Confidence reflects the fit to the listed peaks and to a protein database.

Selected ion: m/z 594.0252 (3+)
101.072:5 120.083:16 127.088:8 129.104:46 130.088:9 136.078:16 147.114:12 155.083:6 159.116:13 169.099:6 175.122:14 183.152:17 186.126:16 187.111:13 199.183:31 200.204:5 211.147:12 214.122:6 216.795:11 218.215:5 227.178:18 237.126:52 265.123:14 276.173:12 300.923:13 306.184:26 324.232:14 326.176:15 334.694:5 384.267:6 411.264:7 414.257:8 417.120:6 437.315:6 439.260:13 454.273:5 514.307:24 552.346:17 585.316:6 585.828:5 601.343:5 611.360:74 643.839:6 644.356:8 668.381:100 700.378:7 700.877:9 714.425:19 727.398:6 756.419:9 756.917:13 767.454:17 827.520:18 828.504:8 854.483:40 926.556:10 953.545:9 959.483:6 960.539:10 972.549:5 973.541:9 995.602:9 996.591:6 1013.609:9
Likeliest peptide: FKPLDILVSVGPPLER [secure, 99%]
PTMs: none
Theoretical neutral mass: 1779.0295 Da
Precursor error: +13.6 ppm
Backbone bonds with an ion: 10 of 15
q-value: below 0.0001
Residues whose order the peaks leave open: F1-K2, P3-D5, P13-E15
Labelled peaks:
101.072 5 ?
120.083 16 imm F
127.088 8 internal GP-28
129.104 46 ?
130.088 9 ?
136.078 16 ?
147.114 12 ?
155.083 6 internal GP
159.116 13 internal VS-28
169.099 6 internal VS-18
175.122 14 y1
183.152 17 internal PL-28
186.126 16 ?
187.111 13 internal VS
199.183 31 internal IL-28
200.204 5 ?
211.147 12 internal PL
214.122 6 ?
216.795 11 ?
218.215 5 ?
227.178 18 internal IL
237.126 52 ?
265.123 14 ?
276.173 12 b2
300.923 13 ?
306.184 26 y5(2+)
324.232 14 ?
326.176 15 y6-17(2+)
334.694 5 y6(2+)
384.267 6 ?
411.264 7 ?
414.257 8 b7(2+)
417.120 6 ?
437.315 6 ?
439.260 13 internal PLDI
454.273 5 internal KPLD
514.307 24 y4
552.346 17 internal PLDIL
585.316 6 ?
585.828 5 ?
601.343 5 b5
611.360 74 y5
643.839 6 ?
644.356 8 ?
668.381 100 y6
700.378 7 ?
700.877 9 ?
714.425 19 b6
727.398 6 ?
756.419 9 ?
756.917 13 ?
767.454 17 y7
827.520 18 b7
828.504 8 ?
854.483 40 y8
926.556 10 ?
953.545 9 y9
959.483 6 ?
960.539 10 ?
972.549 5 ?
973.541 9 ?
995.602 9 b9-18
996.591 6 b9-17
1013.609 9 b9

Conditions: Conditions of this sample: material: bacterial cells; medium: meat simulation medium; time: exponential growth phase. The enzyme used for digestion was trypsin. Instrument: Q Exactive HF-X (fragmentation by HCD).